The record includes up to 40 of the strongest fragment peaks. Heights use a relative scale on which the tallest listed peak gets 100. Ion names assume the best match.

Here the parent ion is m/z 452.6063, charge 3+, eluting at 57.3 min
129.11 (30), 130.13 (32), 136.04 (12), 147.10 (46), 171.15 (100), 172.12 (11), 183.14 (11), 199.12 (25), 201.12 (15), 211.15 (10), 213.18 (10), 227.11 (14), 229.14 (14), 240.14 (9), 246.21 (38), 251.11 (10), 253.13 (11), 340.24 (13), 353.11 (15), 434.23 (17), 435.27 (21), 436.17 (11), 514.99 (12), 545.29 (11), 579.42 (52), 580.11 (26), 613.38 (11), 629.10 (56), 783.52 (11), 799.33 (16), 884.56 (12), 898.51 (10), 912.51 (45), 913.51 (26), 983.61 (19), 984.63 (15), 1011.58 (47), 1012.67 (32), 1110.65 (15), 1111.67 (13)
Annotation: 171.15 a2 | 629.10 y10²⁺ | 579.42 y9²⁺ | 147.10 y1 | 246.21 y2 | 130.13 y1-NH3 | 129.11 y1-H2O | 199.12 b2 | 1110.65 b9 | 229.14 y2-NH3 | 1111.67 b9 M+1 | 514.99 y8²⁺ | 545.29 y4
Proposed peptide: VVEVIRDWLVK
Probability correct: 99%
Elemental formula: C64H106N16O16; Calculated mass: 1354.7973 Da; Precursor error: -0.1 ppm; Matched intensity: 49%; Cleavages seen: 6 of 10; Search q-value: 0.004; Protein: Titin (TTN, Q8WZ42); Location: 12227-12237; Taxon: Homo sapiens; Observed mass: 1354.797 Da

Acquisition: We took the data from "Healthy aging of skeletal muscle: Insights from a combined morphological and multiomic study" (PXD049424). The sample is from Homo sapiens. Recorded for this sample: material: skeletal muscle biopsy; clinical group: healthy (no neuromuscular disorder); extract: whole tissue protein lysate, tryptic digest. Peptides were produced with trypsin as the protease. Instrument: Orbitrap Fusion Lumos, HCD. Fragment m/z values are accurate only to about 0.5.